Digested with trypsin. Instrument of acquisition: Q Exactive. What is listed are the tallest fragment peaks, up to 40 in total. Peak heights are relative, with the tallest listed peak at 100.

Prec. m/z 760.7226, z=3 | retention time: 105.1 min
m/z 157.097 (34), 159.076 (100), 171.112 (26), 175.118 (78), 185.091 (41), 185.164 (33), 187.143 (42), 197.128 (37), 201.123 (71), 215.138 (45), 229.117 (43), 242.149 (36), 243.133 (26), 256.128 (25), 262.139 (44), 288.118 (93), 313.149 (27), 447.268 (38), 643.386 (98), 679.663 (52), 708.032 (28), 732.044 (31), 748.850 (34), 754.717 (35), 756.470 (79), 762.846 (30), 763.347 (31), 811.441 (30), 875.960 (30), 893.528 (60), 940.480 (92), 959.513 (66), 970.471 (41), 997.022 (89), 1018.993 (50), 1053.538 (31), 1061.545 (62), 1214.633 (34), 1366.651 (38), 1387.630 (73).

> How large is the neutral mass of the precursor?
That works out to 2279.146 Da: (m/z − 1.00728) × 3.

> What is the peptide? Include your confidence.
SAELEELRNTEDHLNLLQR (99%)

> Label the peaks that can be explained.
159.08 b2
175.12 y1
215.14 internal-EL-CO
242.15 internal-LQ
243.13 internal-EL
288.12 b3
447.27 y7++
643.39 y5
708.03 y17+++
754.72 prec-H2O+++
756.47 y6
762.85 b13++
763.35 b13++ iso1
811.44 y13++
875.96 y14++
893.53 y7
940.48 y15++
997.02 y16++
1061.55 y17++
1387.63 b12